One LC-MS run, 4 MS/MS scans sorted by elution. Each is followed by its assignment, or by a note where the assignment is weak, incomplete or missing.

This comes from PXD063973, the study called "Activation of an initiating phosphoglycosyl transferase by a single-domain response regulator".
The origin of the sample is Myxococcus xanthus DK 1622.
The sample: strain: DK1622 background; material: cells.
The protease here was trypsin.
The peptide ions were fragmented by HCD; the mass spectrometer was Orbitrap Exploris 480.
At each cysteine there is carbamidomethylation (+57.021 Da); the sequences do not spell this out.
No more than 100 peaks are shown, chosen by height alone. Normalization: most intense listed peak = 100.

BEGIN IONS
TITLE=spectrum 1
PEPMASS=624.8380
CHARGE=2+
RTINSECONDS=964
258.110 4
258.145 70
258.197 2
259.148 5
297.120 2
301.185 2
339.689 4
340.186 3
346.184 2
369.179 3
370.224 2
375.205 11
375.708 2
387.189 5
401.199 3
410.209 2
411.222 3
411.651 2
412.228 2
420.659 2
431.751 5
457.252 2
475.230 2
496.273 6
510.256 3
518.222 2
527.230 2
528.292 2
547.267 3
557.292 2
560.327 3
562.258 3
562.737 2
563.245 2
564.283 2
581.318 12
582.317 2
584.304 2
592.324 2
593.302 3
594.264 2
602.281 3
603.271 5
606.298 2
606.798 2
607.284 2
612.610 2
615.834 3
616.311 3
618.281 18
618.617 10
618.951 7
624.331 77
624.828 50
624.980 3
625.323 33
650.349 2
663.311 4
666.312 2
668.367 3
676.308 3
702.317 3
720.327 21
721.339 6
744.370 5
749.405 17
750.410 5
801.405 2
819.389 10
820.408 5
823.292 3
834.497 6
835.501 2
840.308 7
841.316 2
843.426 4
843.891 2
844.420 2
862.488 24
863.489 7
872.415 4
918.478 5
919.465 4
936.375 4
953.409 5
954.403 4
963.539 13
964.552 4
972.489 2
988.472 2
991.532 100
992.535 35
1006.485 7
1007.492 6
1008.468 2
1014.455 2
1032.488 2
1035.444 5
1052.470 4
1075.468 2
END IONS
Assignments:
mz,ion
258.145,y3
259.148,y3 13C
339.689,b6²⁺
340.186,internal-LEP
369.179,y4-H2O
370.224,b3
375.205,b7²⁺
375.708,b7²⁺ 13C
387.189,y4
411.222,internal-PALE
412.228,internal-PALE 13C
431.751,b8²⁺
496.273,b9²⁺
564.283,b5-NH3
581.318,b5
582.317,b5 13C
615.834,p-H2O²⁺
650.349,y7-H2O
668.367,y7
749.405,b7
750.410,b7 13C
834.497,a8
835.501,a8 13C
862.488,b8
863.489,b8 13C
963.539,a9
991.532,b9
992.535,b9 13C
Candidate sequences:
- VRNPNPALEPAA	high, 99%

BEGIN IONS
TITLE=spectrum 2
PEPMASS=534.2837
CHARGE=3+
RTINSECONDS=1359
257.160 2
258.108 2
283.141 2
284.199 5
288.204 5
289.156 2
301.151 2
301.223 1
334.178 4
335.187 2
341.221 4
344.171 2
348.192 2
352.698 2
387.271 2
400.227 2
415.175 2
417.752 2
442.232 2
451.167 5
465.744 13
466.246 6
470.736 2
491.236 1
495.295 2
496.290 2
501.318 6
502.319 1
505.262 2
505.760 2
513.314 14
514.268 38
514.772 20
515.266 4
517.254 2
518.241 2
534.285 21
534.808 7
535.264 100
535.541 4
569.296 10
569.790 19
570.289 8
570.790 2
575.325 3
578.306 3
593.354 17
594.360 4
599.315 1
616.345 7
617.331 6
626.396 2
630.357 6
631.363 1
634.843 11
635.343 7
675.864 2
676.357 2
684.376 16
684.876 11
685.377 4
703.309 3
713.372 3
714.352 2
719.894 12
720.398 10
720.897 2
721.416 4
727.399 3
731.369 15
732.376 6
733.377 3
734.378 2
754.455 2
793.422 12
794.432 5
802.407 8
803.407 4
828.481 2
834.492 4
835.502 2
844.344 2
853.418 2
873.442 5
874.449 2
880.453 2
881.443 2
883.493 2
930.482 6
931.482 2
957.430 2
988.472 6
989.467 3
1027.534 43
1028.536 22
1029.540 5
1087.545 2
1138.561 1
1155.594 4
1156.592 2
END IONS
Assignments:
mz,ion
284.199,b3
288.204,y2
387.271,y3
495.295,b5-H2O
501.318,y4
502.319,y4 13C
599.315,y5-NH3
616.345,y5
714.352,y6-NH3
727.399,b7
731.369,y6
732.376,y6 13C
733.377,y6 13C2
734.378,y6 13C3
802.407,y7
803.407,y7 13C
873.442,y8
874.449,y8 13C
988.472,y9
989.467,y9 13C
1087.545,y10
Candidate sequences:
- VLATQVDAADDNVLR picked at isotope +1	high, 99%

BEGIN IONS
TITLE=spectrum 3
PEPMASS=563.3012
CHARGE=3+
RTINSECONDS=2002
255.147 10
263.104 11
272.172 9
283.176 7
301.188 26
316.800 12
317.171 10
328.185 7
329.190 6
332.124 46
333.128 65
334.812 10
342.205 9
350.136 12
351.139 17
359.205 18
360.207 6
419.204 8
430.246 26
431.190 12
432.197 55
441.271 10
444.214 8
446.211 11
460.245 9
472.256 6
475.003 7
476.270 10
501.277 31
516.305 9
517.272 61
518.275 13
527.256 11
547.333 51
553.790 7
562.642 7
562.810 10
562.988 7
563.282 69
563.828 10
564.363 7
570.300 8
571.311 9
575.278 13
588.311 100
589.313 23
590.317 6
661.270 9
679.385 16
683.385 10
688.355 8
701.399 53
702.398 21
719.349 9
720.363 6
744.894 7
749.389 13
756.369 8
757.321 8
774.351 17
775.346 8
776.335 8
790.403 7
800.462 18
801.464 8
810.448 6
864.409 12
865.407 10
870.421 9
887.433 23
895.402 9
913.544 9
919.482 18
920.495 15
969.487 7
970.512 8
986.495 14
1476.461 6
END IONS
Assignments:
mz,ion
255.147,y2-NH3
272.172,y2
359.205,y3
360.207,y3 13C
430.246,y4
517.272,y5
518.275,y5 13C
570.300,y6-H2O
588.311,y6
589.313,y6 13C
590.317,y6 13C2
661.270,b6
683.385,y7-H2O
701.399,y7
702.398,y7 13C
757.321,b7-NH3
774.351,b7
800.462,y8
801.464,y8 13C
887.433,b8
913.544,y9
969.487,b9-NH3
986.495,b9
Candidate sequences:
- MNADQTLLVLASASPR picked at isotope +1	high, 99%

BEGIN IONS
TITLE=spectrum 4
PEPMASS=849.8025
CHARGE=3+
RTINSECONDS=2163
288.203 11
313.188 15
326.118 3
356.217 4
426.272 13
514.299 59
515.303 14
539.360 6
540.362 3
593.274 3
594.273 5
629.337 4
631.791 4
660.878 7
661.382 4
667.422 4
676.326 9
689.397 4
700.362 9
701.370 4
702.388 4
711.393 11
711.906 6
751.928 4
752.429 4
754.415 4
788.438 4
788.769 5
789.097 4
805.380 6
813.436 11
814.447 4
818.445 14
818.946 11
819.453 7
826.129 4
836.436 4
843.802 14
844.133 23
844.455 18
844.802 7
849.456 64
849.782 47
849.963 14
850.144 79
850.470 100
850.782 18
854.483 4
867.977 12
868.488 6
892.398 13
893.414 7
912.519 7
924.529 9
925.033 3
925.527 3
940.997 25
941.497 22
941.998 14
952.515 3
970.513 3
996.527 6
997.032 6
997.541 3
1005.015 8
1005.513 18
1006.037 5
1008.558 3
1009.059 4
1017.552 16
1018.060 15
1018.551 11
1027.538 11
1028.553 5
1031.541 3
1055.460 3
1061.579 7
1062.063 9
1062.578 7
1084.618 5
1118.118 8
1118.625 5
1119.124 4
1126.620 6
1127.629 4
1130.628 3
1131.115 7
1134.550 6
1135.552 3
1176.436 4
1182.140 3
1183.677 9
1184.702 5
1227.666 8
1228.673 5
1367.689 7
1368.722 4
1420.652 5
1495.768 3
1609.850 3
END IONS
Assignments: none made
Candidate sequences: no reliable match